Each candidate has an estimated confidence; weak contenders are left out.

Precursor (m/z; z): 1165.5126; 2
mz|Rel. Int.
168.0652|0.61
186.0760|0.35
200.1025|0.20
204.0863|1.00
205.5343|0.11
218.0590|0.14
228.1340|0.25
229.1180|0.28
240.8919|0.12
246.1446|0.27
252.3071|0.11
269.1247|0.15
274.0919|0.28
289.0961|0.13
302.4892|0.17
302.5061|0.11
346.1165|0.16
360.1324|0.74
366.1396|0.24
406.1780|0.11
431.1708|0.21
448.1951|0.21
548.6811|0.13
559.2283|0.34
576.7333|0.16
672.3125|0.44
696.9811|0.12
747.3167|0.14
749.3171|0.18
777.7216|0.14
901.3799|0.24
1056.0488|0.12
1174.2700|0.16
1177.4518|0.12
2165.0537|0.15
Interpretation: [Carbamidomethyl]-AAC[Carbamidomethyl]AQLNDFLQEYGTQGC[Carbamidomethyl]QV (uncertain, 40%)
Observed mass: 2329.011 Da
Ion assignments:
360.1324,b3
672.3125,b6
559.2283,b5
229.1180,y2-17
246.1446,y2
228.1340,y2-18
901.3799,b8
431.1708,b4
200.1025,b2
749.3171,y7
346.1165,int QGC[Carbamidomethyl]
406.1780,y3

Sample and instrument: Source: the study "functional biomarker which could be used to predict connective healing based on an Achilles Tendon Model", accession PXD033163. The biological source of the sample is Homo sapiens. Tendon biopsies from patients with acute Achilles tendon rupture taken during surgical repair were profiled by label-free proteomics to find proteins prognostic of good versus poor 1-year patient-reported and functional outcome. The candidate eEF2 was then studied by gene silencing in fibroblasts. Experimental condition: material: Achilles tendon biopsy; clinical group: acute Achilles tendon rupture; method: C18 nanoLC, Q Exactive HF, data-dependent HCD. Proteolysis: trypsin. Fragmented by HCD.